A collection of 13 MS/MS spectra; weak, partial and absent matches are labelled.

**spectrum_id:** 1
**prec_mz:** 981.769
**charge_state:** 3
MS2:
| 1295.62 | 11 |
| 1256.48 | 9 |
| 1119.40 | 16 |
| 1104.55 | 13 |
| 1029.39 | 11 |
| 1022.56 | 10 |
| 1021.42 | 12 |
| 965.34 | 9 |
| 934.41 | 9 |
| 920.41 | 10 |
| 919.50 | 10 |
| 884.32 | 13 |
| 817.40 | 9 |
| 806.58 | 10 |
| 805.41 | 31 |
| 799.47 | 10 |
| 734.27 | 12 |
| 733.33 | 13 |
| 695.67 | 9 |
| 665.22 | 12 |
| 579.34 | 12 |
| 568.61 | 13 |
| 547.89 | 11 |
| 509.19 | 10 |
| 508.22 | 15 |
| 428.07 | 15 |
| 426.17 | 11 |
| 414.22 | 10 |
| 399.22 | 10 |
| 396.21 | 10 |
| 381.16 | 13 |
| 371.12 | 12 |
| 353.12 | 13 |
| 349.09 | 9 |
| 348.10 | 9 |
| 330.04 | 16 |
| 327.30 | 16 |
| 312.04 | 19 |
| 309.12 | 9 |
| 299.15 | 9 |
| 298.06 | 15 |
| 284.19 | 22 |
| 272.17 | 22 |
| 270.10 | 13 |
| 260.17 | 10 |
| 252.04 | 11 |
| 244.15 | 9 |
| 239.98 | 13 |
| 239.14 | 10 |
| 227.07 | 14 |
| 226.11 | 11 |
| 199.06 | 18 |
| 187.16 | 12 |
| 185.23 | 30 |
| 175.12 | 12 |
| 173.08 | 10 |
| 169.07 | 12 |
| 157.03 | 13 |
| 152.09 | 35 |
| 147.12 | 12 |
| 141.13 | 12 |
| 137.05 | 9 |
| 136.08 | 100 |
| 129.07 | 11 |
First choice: not identified
Precursor neutral mass: 2942.285 Da

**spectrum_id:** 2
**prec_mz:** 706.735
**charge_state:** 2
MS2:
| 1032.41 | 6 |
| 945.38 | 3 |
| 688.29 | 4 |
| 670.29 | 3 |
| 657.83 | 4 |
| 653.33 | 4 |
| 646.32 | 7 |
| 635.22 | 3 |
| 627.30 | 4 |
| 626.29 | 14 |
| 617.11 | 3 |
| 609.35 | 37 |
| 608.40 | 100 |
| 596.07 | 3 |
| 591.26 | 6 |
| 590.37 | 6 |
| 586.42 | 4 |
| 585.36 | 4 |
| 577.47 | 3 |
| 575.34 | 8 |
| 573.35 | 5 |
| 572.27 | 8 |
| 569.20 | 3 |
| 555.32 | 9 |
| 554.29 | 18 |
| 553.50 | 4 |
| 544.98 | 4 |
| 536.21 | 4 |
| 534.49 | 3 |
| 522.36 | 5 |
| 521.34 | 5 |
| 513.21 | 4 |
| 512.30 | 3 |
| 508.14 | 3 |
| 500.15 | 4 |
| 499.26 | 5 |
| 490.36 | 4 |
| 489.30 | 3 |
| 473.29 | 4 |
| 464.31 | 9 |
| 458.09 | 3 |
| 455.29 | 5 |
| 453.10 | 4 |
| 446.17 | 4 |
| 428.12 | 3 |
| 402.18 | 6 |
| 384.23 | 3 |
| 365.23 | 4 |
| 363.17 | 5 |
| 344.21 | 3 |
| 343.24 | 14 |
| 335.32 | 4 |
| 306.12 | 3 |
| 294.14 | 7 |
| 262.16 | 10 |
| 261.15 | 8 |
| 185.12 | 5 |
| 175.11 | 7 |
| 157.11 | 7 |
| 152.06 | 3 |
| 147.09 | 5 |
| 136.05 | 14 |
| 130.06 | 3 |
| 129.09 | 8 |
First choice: LASDS[Phospho]DAES[Phospho]DSR - possible; alternatively LAS[Phospho]DSDAES[Phospho]DSR - unlikely; alternatively LAS[Phospho]DS[Phospho]DAESDSR - unlikely
Same sequence; the site is what is uncertain.
Precursor neutral mass: 1411.455 Da
Matched peaks for the first candidate: 554.29 (b5), 262.16 (y2), 555.32 (b5 M+1), 575.34 (y5-H3PO4), 175.11 (y1), 646.32 (y6-H3PO4), 185.12 (b2), 446.17 (y4-H3PO4), 536.21 (b5-H2O)

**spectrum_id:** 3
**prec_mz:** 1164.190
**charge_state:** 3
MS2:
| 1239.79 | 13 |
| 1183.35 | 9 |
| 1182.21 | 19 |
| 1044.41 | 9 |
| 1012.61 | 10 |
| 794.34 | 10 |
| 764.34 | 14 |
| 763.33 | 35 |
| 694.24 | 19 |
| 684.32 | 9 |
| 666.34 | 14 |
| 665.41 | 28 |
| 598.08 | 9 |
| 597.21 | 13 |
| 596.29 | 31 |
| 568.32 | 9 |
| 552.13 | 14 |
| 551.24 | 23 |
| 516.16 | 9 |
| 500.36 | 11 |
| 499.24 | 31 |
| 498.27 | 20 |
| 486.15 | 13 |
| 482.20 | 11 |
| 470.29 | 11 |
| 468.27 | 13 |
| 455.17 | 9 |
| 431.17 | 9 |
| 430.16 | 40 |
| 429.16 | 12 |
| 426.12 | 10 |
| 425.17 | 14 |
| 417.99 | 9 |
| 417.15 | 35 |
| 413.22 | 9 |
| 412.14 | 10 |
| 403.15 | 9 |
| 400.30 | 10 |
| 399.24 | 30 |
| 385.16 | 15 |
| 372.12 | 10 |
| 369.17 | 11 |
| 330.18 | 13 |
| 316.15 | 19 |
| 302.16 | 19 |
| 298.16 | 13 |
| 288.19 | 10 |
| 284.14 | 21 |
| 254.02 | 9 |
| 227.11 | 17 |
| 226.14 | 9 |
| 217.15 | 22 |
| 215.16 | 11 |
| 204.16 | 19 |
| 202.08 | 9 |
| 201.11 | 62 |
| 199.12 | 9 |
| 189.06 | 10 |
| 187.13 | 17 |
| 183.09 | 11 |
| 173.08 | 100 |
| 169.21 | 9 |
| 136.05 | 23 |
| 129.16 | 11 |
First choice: no peptide assigned
Precursor neutral mass: 3489.548 Da

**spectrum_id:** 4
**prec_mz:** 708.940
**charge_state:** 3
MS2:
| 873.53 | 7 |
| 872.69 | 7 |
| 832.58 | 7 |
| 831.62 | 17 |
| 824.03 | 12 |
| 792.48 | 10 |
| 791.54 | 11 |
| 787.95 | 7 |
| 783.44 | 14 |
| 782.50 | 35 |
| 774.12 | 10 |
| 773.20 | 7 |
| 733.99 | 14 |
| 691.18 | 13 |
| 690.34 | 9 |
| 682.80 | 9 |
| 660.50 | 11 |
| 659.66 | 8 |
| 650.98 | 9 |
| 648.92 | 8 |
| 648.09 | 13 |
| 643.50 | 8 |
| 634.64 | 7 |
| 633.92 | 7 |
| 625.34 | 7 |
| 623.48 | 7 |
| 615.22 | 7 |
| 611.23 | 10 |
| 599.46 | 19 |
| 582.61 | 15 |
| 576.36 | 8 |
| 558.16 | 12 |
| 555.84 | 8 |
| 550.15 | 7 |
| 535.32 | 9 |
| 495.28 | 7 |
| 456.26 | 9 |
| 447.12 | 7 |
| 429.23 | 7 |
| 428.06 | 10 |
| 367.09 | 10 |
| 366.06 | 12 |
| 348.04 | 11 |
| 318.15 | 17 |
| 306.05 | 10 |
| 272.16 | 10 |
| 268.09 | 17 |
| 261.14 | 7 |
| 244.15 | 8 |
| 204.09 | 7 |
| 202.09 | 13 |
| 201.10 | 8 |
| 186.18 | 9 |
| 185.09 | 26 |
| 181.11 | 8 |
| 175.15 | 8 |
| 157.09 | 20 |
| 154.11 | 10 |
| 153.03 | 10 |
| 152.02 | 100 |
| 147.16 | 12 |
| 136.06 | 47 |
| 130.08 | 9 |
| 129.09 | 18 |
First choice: SPT[Phospho]PSLS[Phospho]PARNS[Phospho]DQEGGGK - likely; alternatively S[Phospho]PTPSLS[Phospho]PARNS[Phospho]DQEGGGK - unlikely
Same sequence; the site is what is uncertain.
Precursor neutral mass: 2123.798 Da
Matched peaks for the first candidate: 185.09 (b2), 157.09 (a2), 599.46 (y12-H3PO4++ or y11++), 129.09 (y1-H2O), 318.15 (y4), 268.09 (b3-H3PO4), 366.06 (b3), 147.16 (y1), 348.04 (b3-H2O), 690.34 (y7), 682.80 (y13-H3PO4++), 244.15 (y3-NH3), 550.15 (b5), 204.09 (y2), 447.12 (y5), 634.64 (b11++), 261.14 (y3)

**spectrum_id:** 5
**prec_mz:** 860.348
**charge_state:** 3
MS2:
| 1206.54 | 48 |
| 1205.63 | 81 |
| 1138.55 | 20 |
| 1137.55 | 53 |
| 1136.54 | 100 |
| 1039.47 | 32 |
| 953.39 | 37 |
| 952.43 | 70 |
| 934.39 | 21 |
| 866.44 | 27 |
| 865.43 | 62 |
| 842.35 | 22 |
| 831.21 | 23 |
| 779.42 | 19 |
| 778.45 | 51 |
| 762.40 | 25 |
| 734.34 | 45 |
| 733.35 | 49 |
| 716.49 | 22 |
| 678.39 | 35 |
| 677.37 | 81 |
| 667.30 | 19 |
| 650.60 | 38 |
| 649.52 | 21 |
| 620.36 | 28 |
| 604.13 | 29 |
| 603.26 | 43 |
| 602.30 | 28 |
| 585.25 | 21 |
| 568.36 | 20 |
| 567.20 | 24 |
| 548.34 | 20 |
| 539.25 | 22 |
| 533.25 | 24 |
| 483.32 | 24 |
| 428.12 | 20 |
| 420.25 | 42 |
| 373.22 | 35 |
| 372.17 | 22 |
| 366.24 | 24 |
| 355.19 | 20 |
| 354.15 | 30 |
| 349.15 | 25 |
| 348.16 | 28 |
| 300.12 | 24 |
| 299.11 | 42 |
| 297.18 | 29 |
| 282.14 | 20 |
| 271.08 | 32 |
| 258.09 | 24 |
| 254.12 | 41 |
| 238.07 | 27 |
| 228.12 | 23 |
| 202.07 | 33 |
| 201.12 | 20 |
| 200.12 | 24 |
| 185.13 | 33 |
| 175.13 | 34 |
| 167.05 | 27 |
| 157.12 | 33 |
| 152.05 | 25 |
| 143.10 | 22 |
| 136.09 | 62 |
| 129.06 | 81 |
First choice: SNSTET[Phospho]LS[Phospho]PAKS[Phospho]PSSSTGSIASSR - likely; alternatively S[Phospho]NSTETLS[Phospho]PAKS[Phospho]PSSSTGSIASSR - unlikely
Same sequence; the site is what is uncertain.
Precursor neutral mass: 2578.022 Da
Matched peaks for the first candidate: 1136.54 (y12), 677.37 (y7), 952.43 (y10), 865.43 (y9), 1137.55 (y12 M+1), 778.45 (y8), 420.25 (y4), 953.39 (y10 M+1), 678.39 (y7 M+1), 175.13 (y1), 202.07 (b2), 157.12 (y1-H2O), 271.08 (b3-H2O), 1039.47 (y11), 602.30 (y6-H2O or b6-H3PO4), 620.36 (y6), 866.44 (y9 M+1), 349.15 (y3), 533.25 (y5), 372.17 (b4-H2O), 716.49 (y14++), 934.39 (y10-H2O), 667.30 (y14-H3PO4++), 779.42 (y8 M+1)

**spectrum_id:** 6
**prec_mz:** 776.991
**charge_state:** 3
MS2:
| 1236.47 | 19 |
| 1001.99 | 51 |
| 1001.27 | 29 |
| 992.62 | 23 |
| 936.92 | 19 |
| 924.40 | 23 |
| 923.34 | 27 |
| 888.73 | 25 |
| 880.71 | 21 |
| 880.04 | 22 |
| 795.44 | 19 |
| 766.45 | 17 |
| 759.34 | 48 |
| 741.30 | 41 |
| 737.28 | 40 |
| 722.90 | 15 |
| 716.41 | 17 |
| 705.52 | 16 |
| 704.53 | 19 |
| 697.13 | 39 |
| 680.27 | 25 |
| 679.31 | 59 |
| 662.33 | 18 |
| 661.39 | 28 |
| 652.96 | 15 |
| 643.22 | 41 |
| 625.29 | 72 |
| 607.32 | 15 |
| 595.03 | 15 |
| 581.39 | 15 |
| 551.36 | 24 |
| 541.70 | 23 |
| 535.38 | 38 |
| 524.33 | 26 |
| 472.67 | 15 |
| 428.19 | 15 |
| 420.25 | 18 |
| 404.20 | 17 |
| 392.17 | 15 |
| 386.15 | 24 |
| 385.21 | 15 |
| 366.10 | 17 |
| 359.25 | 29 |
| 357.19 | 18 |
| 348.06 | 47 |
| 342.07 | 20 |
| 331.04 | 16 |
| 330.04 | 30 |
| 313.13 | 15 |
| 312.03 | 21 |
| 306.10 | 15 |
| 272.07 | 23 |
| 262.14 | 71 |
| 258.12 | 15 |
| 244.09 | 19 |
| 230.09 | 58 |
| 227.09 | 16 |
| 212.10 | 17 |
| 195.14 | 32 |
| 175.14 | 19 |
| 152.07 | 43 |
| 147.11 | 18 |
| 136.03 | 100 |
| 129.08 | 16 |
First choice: TQEISRPNS[Phospho]PSEGEGESSDSR - likely; alternatively TQEIS[Phospho]RPNSPSEGEGESSDSR - unlikely
Same sequence; the site is what is uncertain.
Precursor neutral mass: 2327.951 Da
Matched peaks for the first candidate: 262.14 (y2), 230.09 (b2), 759.34 (y14++), 737.28 (y7), 359.25 (b3 or y3-H2O), 923.34 (y9), 680.27 (y6), 551.36 (y5), 342.07 (b3-NH3), 936.92 (y18-H3PO4++), 244.09 (y2-H2O), 795.44 (b7-NH3), 175.14 (y1), 1236.47 (y12), 212.10 (b2-H2O)

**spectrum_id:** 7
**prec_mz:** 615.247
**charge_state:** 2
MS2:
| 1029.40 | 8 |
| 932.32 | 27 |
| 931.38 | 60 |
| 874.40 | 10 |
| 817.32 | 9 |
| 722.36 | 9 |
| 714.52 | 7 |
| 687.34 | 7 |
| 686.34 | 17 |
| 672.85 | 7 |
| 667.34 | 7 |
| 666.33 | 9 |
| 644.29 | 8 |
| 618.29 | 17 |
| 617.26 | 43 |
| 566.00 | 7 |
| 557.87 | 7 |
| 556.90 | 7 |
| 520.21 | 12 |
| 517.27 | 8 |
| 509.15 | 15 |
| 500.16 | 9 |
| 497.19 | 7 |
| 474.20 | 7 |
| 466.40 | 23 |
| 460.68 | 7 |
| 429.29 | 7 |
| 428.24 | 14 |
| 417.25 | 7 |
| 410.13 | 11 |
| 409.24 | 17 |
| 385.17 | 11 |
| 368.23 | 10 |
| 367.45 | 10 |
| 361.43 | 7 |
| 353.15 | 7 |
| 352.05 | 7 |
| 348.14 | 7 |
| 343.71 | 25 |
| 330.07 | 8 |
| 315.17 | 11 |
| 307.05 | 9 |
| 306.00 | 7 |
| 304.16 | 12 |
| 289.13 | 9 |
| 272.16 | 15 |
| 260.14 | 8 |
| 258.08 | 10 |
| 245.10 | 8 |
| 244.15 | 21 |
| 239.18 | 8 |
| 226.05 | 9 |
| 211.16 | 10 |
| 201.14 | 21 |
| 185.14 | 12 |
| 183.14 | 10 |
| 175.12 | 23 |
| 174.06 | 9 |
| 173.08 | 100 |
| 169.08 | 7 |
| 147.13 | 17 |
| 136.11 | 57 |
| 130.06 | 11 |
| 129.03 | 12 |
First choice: SLGGMS[Phospho]PSEER - confident
Elemental formula: C45H77N14O22PS | Cleavages seen: 7 of 10 | Precursor neutral mass: 1228.479 Da
Matched peaks: 173.08 (a2), 931.38 (y9-H3PO4), 617.26 (y5), 932.32 (y9-H3PO4 M+1), 343.71 (y6-H3PO4++), 466.40 (y9-H3PO4++), 175.12 (y1), 201.14 (b2), 618.29 (y5 M+1), 686.34 (y6-H3PO4), 409.24 (y7-H3PO4++), 428.24 (b5-H2O), 304.16 (y2), 520.21 (y4), 315.17 (b4), 874.40 (y8-H3PO4), 258.08 (b3), 183.14 (b2-H2O), 817.32 (y7-H3PO4), 1029.40 (y9), 687.34 (y6-H3PO4 M+1)

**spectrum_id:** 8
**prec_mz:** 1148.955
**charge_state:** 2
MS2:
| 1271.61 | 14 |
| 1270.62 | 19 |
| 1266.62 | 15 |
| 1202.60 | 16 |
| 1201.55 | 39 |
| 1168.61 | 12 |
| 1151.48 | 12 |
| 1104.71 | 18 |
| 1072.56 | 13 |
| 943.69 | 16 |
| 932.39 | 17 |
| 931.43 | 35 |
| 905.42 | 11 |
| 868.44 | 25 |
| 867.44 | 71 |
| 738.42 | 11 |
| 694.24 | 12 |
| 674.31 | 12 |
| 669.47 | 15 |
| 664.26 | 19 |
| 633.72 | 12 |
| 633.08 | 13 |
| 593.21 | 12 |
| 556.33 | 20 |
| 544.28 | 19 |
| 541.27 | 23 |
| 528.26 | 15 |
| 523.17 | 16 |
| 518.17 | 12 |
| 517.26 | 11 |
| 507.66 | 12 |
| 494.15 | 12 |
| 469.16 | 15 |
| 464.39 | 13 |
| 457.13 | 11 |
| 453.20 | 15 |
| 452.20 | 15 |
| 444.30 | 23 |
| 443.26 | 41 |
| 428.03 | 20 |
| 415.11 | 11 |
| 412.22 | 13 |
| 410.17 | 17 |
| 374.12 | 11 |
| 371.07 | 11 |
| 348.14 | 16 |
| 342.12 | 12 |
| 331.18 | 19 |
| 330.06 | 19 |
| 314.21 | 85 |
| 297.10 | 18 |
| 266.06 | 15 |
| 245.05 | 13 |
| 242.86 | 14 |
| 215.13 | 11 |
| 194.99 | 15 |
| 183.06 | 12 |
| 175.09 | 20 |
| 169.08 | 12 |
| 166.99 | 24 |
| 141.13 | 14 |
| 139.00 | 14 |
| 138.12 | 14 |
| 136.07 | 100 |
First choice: not identified
Precursor neutral mass: 2295.895 Da

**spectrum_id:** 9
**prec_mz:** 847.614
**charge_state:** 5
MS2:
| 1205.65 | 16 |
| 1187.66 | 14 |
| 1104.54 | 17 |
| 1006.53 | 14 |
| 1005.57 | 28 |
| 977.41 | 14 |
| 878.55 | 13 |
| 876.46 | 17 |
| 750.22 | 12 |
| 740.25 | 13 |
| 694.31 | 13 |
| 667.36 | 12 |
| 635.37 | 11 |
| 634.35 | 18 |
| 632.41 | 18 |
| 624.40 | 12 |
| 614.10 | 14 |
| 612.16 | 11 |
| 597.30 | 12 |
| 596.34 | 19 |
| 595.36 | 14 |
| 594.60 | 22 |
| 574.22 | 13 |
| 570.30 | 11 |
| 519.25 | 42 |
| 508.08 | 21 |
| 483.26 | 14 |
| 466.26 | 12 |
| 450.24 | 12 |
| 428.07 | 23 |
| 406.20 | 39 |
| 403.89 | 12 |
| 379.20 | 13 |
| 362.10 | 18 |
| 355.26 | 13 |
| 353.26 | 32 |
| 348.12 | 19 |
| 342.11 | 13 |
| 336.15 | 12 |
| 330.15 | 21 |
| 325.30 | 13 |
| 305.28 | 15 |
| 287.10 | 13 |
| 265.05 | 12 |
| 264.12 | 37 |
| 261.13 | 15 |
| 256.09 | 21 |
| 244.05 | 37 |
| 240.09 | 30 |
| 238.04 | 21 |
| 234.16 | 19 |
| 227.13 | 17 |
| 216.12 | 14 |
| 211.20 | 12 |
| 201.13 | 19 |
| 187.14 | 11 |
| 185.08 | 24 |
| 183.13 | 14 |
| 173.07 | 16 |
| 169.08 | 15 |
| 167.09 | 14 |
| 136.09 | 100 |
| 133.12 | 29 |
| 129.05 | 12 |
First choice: no reliable match
Precursor neutral mass: 4233.034 Da

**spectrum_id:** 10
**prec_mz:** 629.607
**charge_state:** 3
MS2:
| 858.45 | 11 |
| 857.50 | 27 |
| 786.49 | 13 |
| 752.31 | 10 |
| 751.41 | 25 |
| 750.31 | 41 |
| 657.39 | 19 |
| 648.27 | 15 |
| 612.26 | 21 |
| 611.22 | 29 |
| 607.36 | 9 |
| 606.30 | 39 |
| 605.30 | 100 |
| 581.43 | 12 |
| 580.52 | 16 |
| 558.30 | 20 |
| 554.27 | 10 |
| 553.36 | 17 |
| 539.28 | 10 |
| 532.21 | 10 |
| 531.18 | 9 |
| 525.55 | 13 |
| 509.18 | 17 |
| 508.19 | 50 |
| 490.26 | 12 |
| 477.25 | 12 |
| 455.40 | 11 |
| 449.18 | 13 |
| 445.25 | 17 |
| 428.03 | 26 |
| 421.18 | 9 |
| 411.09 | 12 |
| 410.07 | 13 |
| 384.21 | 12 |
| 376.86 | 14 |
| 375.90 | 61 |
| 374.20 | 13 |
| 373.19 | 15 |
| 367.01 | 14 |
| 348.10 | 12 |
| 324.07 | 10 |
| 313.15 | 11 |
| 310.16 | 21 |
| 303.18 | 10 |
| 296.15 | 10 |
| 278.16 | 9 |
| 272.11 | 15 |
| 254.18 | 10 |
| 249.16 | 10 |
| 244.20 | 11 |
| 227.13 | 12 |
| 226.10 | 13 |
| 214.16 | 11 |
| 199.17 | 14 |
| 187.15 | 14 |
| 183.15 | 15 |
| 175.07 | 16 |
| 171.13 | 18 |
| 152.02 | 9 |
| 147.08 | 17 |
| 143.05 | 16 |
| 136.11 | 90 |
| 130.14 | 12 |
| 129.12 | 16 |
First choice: VATLNS[Phospho]EEENDPPTYK - likely; alternatively VAT[Phospho]LNSEEENDPPTYK - unlikely
Same sequence; the site is what is uncertain.
Precursor neutral mass: 1885.799 Da
Matched peaks for the first candidate: 605.30 (y5), 136.11 (immonium Y), 508.19 (y4), 606.30 (y5 M+1), 611.22 (y10++), 310.16 (y2), 171.13 (b2), 147.08 (y1), 509.18 (y4 M+1), 143.05 (a2), 129.12 (y1-H2O), 648.27 (b6-H2O), 272.11 (b3), 490.26 (y4-H2O)

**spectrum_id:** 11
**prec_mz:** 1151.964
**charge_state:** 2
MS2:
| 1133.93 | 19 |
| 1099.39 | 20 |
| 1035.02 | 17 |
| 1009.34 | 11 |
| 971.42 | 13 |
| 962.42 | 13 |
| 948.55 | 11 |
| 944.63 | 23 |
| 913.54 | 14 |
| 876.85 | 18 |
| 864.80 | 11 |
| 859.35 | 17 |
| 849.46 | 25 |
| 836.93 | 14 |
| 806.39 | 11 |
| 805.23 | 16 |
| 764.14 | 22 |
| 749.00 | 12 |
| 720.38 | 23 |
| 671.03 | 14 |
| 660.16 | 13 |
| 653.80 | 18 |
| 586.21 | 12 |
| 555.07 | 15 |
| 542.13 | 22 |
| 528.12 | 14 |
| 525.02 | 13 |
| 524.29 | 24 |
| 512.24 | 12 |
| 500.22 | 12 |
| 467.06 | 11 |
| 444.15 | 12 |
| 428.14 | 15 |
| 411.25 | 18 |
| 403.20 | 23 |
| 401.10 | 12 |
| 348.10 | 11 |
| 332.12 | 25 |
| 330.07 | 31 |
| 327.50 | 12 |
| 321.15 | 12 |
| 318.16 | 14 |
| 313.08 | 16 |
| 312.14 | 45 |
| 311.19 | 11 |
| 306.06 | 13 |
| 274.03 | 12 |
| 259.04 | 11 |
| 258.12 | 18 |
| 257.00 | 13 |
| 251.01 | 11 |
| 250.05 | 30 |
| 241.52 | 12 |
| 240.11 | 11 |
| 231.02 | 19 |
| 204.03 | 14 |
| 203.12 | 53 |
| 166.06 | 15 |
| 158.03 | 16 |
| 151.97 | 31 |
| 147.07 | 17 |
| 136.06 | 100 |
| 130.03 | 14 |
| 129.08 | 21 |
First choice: MVSS[Phospho]EGSTESEHLEGMEAGQK - possible; alternatively MVSSEGS[Phospho]TESEHLEGMEAGQK - unlikely; alternatively MVSSEGSTES[Phospho]EHLEGMEAGQK - unlikely; alternatively MVSSEGST[Phospho]ESEHLEGMEAGQK - unlikely
Same sequence; the site is what is uncertain.
Precursor neutral mass: 2301.913 Da
Matched peaks for the first candidate: 203.12 (a2), 332.12 (y3), 849.46 (y8), 720.38 (y7), 403.20 (y4), 129.08 (y1-H2O), 1099.39 (y10), 231.02 (b2), 258.12 (y2-NH3), 147.07 (y1), 859.35 (b8), 671.03 (b6), 318.16 (b3), 660.16 (b7-H3PO4), 962.42 (y9), 586.21 (a5), 467.06 (b4-H2O)

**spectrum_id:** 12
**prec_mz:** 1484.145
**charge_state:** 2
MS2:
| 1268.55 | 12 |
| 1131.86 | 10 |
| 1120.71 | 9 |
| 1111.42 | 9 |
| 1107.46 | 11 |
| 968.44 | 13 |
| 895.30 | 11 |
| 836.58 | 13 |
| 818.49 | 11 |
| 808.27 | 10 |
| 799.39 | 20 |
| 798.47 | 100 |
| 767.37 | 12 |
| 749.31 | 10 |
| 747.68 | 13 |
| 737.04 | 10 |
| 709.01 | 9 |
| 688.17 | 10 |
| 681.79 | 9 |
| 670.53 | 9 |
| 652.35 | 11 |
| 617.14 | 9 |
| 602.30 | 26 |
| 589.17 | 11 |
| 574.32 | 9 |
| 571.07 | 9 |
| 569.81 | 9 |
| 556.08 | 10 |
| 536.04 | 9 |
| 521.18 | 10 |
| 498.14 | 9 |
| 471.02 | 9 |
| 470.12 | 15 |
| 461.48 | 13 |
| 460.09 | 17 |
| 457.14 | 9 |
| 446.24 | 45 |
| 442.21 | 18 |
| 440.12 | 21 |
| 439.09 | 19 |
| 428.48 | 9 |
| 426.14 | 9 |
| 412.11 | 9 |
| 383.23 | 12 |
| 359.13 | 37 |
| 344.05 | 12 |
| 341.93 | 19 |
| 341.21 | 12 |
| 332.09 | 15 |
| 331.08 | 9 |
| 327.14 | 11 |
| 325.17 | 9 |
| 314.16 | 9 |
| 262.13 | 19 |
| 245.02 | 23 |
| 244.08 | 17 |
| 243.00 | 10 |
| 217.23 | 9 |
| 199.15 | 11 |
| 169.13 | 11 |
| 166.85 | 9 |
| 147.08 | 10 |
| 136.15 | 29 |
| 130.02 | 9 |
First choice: ENTDEVFPDEQLS[Phospho]DGENGIPVGVSPDK - probable
Elemental formula: C122H188N31O53P | Cleavages seen: 12 of 26 | Precursor neutral mass: 2966.275 Da
Matched peaks: 798.47 (y8), 446.24 (y4), 359.13 (y3), 602.30 (y6), 799.39 (y8 M+1), 262.13 (y2), 442.21 (b4-H2O), 460.09 (b4), 244.08 (b2), 968.44 (y10), 1268.55 (y13), 341.21 (y3-H2O), 589.17 (b5), 327.14 (b3-H2O), 688.17 (b6), 147.08 (y1), 130.02 (y1-NH3)

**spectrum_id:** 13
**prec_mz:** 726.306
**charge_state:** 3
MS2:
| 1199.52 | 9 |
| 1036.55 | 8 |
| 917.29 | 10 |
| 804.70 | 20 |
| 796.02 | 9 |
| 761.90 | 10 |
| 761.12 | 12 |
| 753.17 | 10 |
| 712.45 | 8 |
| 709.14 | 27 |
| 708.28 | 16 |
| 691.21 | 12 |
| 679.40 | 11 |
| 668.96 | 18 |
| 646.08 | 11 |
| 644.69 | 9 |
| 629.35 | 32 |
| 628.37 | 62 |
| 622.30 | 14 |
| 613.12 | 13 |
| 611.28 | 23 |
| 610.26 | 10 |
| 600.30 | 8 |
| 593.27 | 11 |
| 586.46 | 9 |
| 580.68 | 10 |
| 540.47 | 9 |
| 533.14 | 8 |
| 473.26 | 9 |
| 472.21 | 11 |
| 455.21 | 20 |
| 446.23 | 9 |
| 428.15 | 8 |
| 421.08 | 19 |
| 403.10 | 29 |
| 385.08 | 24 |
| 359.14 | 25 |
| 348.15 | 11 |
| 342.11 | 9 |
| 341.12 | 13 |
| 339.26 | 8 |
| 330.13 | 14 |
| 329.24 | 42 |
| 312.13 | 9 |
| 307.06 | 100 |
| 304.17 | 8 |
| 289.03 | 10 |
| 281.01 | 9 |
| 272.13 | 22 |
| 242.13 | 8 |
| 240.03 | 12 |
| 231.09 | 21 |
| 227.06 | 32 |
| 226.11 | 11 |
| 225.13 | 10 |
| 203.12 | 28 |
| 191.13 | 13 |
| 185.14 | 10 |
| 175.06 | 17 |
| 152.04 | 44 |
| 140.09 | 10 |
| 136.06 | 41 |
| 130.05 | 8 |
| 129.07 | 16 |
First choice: TEQLSPSHYNDQS[Phospho]HGSPGR - probable; alternatively TEQLSPSHYNDQSHGS[Phospho]PGR - unlikely
Same sequence; the site is what is uncertain.
Elemental formula: C86H130N29O36P | Cleavages seen: 7 of 18 | Precursor neutral mass: 2175.896 Da
Matched peaks for the first candidate: 329.24 (y3), 136.06 (immonium Y), 203.12 (a2), 359.14 (b3), 231.09 (b2), 455.21 (b4-NH3 or y5-H2O), 668.96 (y12-H3PO4++), 175.06 (y1), 341.12 (b3-H2O or y9+++), 761.12 (y14-H3PO4++ or y13++), 593.27 (y6-NH3), 679.40 (y7-H3PO4), 472.21 (b4), 610.26 (y6), 312.13 (y3-NH3), 1199.52 (y11-H3PO4), 540.47 (y14+++), 600.30 (y11-H3PO4++), 712.45 (y13-H3PO4++)

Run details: The sample originates from Mus musculus. The mass spectrometer was Orbitrap Fusion Lumos. Expect fragment mass errors of up to 0.5 m/z.